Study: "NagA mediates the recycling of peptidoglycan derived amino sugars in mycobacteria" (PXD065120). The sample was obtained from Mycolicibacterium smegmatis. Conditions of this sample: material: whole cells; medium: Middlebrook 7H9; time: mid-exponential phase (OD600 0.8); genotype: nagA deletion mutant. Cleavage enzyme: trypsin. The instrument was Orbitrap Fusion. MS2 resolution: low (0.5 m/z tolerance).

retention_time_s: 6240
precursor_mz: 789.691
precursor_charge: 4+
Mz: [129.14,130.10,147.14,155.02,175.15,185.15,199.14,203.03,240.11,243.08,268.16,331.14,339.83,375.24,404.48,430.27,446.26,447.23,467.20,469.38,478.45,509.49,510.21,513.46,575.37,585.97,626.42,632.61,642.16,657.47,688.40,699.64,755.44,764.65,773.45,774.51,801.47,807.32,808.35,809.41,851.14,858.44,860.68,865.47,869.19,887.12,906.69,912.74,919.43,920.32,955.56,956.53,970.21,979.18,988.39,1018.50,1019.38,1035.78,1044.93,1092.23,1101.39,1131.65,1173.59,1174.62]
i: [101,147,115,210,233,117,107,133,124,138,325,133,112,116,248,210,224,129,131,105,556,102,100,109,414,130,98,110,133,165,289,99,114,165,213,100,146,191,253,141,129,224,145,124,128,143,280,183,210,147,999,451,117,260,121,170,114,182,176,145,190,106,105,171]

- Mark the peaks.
  175.15 y1+, 375.24 y3+, 446.26 y4+, 575.37 y5+, 688.40 y6+, 801.47 y7+, 858.44 y8+, 955.56 y9+, 478.45 y9++, 203.03 b2+, 331.14 b3+, 430.27 b4+, 657.47 b6+, 887.12 b16++, 1101.39 b20++, 185.15 b2-H2O+, 1092.23 b20-H2O++, 956.53 y9+ 13C

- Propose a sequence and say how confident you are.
    TTQVLNPLESDRPHLATTLLPGLLEALSR	0.99

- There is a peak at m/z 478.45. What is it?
  The ion observed at m/z 478.45 is y9++. It represents the last 9 residues (PGLLEALSR), charge 2+.

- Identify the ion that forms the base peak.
  For m/z 955.56, the assignment is y9+: the last 9 residues (PGLLEALSR), charge 1+.

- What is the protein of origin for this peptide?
  Phenylalanine--tRNA ligase beta subunit (pheT, I7G3K9), residues 548 to 576.